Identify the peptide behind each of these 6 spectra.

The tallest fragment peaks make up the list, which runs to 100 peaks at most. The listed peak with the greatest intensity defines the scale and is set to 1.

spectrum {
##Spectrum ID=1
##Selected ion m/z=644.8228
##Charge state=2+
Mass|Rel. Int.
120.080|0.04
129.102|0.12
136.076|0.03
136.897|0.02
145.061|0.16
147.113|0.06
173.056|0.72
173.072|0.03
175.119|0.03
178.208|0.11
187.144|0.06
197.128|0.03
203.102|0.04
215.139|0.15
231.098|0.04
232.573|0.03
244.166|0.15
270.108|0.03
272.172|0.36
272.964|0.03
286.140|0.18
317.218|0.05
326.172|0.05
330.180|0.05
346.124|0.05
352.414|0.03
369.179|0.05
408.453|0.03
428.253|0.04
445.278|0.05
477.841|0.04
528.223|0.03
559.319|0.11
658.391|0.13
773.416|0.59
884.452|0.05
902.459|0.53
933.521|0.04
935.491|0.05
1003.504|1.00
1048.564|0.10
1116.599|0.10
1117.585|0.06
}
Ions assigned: 147.113 y1+; 773.416 y8+; 902.459 y9+; 1003.504 y10+; 1116.599 y11+; 173.056 b2+; 286.140 b3+; 129.102 y1-H2O+; 884.452 y9-H2O+; 369.179 b4-H2O+; 145.061 a2+; 187.144 IT-CO internal; 197.128 IT-H2O internal; 203.102 TE-CO internal; 215.139 IT internal; 231.098 TE internal
Peptide call: DGITENGAIVDGK, probable

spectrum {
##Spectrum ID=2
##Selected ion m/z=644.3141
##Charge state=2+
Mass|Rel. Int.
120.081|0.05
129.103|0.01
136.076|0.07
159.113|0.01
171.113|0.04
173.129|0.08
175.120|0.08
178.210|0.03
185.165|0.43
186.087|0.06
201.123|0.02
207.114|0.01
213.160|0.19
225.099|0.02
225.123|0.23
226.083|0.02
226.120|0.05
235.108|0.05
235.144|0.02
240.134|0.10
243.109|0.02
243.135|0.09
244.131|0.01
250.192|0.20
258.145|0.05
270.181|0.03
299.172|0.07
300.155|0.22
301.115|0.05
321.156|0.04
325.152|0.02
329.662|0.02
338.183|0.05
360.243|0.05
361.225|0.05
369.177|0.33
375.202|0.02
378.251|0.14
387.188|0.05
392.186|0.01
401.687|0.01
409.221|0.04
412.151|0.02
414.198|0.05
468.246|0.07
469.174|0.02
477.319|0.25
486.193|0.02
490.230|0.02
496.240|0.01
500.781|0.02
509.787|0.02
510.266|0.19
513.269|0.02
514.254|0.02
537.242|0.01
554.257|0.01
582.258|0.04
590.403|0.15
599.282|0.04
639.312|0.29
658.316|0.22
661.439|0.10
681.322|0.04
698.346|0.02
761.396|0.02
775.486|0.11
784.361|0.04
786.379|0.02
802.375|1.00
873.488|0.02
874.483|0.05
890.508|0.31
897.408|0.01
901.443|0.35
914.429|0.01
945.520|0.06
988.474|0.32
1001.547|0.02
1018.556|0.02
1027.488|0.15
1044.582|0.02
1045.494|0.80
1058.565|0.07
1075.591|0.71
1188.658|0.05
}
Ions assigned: 175.120 y1+; 338.183 y2+; 409.221 y3+; 510.266 y4+; 639.312 y5+; 802.375 y6+; 401.687 y6++; 901.443 y7+; 988.474 y8+; 1045.494 y9+; 243.135 b2+; 300.155 b3+; 387.188 b4+; 321.156 y2-NH3+; 784.361 y6-H2O+; 1027.488 y9-H2O+; 225.123 b2-H2O+; 369.177 b4-H2O+; 468.246 b5-H2O+; 171.113 IG internal; 207.114 AY-CO internal; 226.120 GSV-H2O internal; 235.108 AY internal; 240.134 IGS-H2O internal; 244.131 GSV internal; 258.145 IGS internal; 136.076 immonium Y
Peptide call: (ac)-SIGSVYETAYR, secure

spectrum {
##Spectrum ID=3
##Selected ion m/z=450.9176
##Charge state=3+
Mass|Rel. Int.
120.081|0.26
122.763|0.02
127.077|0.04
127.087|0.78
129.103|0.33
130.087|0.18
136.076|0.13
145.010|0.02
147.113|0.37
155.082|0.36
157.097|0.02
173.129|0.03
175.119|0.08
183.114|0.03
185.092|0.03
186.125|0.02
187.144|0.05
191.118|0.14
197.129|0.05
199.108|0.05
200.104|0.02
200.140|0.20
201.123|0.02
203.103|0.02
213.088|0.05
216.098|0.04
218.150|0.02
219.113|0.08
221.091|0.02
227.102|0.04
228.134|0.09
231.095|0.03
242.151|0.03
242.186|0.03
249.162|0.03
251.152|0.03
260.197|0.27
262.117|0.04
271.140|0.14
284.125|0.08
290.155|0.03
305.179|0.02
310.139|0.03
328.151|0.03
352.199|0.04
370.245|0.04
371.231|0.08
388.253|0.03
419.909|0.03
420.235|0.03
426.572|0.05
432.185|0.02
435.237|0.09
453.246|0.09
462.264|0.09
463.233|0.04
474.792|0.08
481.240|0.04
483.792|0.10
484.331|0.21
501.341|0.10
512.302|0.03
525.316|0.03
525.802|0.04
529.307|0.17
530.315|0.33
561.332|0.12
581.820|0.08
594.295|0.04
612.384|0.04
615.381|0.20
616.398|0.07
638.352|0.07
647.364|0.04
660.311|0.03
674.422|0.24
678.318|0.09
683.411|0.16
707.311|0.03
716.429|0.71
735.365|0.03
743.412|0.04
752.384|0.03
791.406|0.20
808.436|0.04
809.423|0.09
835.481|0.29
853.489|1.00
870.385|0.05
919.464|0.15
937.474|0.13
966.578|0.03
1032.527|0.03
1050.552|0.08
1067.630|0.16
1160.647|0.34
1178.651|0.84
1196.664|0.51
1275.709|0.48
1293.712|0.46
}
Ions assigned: 147.113 y1+; 260.197 y2+; 388.253 y3+; 501.341 y4+; 615.381 y5+; 716.429 y6+; 853.489 y7+; 966.578 y8+; 483.792 y8++; 1067.630 y9+; 1196.664 y10+; 1293.712 y11+; 647.364 y11++; 155.082 b2+; 284.125 b3+; 129.103 y1-H2O+; 130.087 y1-NH3+; 242.186 y2-H2O+; 370.245 y3-H2O+; 371.231 y3-NH3+; 835.481 y7-H2O+; 474.792 y8-H2O++; 525.316 y9-H2O++; 525.802 y9-NH3++; 1178.651 y10-H2O+; 1275.709 y11-H2O+; 638.352 y11-H2O++; 127.087 a2+; 199.108 PE-CO internal; 200.140 NL-CO internal; 216.098 TN internal; 227.102 PE internal; 228.134 NL internal; 242.151 LQ internal; 251.152 LH internal; 310.139 PET-H2O internal; 328.151 PET internal; 352.199 TLH internal; 453.246 TLHT internal; 481.240 ETLH internal
Peptide call: GPETLHTNLQLK, secure

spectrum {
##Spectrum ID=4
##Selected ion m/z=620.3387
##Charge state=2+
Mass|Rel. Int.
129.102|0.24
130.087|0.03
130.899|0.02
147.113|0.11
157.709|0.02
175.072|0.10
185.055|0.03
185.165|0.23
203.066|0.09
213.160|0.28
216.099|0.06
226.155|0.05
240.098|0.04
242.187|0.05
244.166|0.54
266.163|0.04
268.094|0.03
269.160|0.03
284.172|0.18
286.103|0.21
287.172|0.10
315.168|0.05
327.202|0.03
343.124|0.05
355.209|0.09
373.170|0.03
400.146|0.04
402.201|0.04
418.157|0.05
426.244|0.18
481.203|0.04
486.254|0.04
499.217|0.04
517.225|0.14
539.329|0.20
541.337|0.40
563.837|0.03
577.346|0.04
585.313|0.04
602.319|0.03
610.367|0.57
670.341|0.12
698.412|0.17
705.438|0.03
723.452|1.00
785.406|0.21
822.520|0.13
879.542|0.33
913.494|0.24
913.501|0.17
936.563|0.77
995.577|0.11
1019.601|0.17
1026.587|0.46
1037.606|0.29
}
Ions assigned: 147.113 y1+; 284.172 y2+; 355.209 y3+; 426.244 y4+; 539.329 y5+; 610.367 y6+; 723.452 y7+; 822.520 y8+; 879.542 y9+; 936.563 y10+; 1037.606 y11+; 203.066 b2+; 418.157 b5+; 517.225 b6+; 129.102 y1-H2O+; 130.087 y1-NH3+; 266.163 y2-H2O+; 1019.601 y11-H2O+; 185.055 b2-H2O+; 286.103 b3-H2O+; 343.124 b4-H2O+; 400.146 b5-H2O+; 499.217 b6-H2O+; 175.072 a2+; 185.165 VI-CO internal; 213.160 VI internal; 216.099 TGG internal; 315.168 TGGV internal; 327.202 GGVI internal
Peptide call: DSTGGVIALAAHK, secure

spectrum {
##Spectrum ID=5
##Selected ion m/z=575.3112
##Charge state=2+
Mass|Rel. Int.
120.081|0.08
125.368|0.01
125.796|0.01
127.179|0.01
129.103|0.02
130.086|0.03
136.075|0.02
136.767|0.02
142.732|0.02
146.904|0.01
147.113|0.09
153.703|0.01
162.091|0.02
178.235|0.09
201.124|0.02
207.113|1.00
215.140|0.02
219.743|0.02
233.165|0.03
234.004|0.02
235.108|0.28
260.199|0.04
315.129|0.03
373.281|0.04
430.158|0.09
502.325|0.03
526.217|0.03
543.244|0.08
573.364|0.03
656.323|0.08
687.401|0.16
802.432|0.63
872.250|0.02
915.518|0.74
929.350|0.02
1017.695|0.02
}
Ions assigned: 147.113 y1+; 260.199 y2+; 373.281 y3+; 502.325 y4+; 573.364 y5+; 687.401 y6+; 802.432 y7+; 915.518 y8+; 235.108 b2+; 129.103 y1-H2O+; 130.086 y1-NH3+; 207.113 a2+; 315.129 NAE internal; 430.158 DNAE internal; 120.081 immonium F
Peptide call: SFLDNAEIIK, secure

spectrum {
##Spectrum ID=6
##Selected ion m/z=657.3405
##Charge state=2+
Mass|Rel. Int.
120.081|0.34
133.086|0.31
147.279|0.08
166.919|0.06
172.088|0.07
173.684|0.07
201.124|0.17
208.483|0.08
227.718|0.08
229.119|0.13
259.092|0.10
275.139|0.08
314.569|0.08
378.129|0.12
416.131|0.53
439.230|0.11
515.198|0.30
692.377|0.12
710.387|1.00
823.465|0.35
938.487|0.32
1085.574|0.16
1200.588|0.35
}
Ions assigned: 439.230 y3+; 710.387 y6+; 823.465 y7+; 938.487 y8+; 1085.574 y9+; 1200.588 y10+; 229.119 b2+; 692.377 y6-H2O+; 201.124 a2+; 378.129 DFD internal; 120.081 immonium F
Peptide call: LDFDLGTLYTR, secure

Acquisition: Species in the dataset: Spodoptera frugiperda and Trichoplusia ni. Enzyme used for proteolysis: trypsin. Fragments with a clear isotope pattern were recalculated as singly charged ions.